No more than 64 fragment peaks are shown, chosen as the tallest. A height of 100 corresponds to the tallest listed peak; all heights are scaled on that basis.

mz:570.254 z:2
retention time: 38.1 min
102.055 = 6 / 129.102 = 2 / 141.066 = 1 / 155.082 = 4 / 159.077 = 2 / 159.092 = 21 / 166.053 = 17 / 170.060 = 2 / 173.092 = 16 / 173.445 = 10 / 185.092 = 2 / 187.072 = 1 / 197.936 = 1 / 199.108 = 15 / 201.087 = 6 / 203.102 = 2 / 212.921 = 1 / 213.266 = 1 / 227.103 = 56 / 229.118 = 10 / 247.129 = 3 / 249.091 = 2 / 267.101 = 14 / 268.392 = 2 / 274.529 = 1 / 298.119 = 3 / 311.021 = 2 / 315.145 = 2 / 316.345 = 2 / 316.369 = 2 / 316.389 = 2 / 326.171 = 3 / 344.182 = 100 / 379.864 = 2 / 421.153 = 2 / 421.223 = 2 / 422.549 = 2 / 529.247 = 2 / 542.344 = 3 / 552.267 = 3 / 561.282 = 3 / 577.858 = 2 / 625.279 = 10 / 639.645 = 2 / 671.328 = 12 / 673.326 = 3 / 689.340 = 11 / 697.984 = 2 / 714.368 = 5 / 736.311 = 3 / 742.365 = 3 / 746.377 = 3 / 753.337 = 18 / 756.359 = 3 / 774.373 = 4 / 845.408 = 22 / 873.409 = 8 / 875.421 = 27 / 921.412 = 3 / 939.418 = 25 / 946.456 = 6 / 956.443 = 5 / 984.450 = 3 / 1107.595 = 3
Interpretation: AEWQRAMTM[Oxidation]
P(correct): 0.99
Mods: oxidation on M9
Elemental formula: C47H74N14O15S2
Explained intensity: 46%
Backbone bonds with an ion: 7 of 8
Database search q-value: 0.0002
Protein's organism: Homo sapiens
Marked peaks:
102.055 = 6 imm. E / 129.102 = 2 none / 141.066 = 1 none / 155.082 = 4 none / 159.077 = 2 none / 159.092 = 21 imm. W / 166.053 = 17 y1 / 170.060 = 2 none / 173.092 = 16 a2 / 173.445 = 10 none / 185.092 = 2 none / 187.072 = 1 none / 197.936 = 1 none / 199.108 = 15 none / 201.087 = 6 b2 / 203.102 = 2 y2-CH4SO / 212.921 = 1 none / 213.266 = 1 none / 227.103 = 56 none / 229.118 = 10 none / 247.129 = 3 none / 249.091 = 2 y2-H2O / 267.101 = 14 y2 / 268.392 = 2 none / 274.529 = 1 none / 298.119 = 3 none / 311.021 = 2 none / 315.145 = 2 none / 316.345 = 2 none / 316.369 = 2 none / 316.389 = 2 none / 326.171 = 3 none / 344.182 = 100 none / 379.864 = 2 none / 421.153 = 2 none / 421.223 = 2 none / 422.549 = 2 none / 529.247 = 2 none / 542.344 = 3 none / 552.267 = 3 none / 561.282 = 3 y5-CH4SO / 577.858 = 2 none / 625.279 = 10 y5 / 639.645 = 2 none / 671.328 = 12 b5 / 673.326 = 3 none / 689.340 = 11 y6-CH4SO / 697.984 = 2 none / 714.368 = 5 a6 / 736.311 = 3 y6-NH3 / 742.365 = 3 b6 / 746.377 = 3 none / 753.337 = 18 y6 / 756.359 = 3 none / 774.373 = 4 none / 845.408 = 22 a7 / 873.409 = 8 b7 / 875.421 = 27 y7-CH4SO / 921.412 = 3 y7-H2O / 939.418 = 25 y7 / 946.456 = 6 none / 956.443 = 5 b8-H2O / 984.450 = 3 none / 1107.595 = 3 none

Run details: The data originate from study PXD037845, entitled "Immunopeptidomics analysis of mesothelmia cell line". The origin of the sample is Homo sapiens. Protease treatment was omitted before the peptides were measured. Source instrument: Orbitrap Fusion.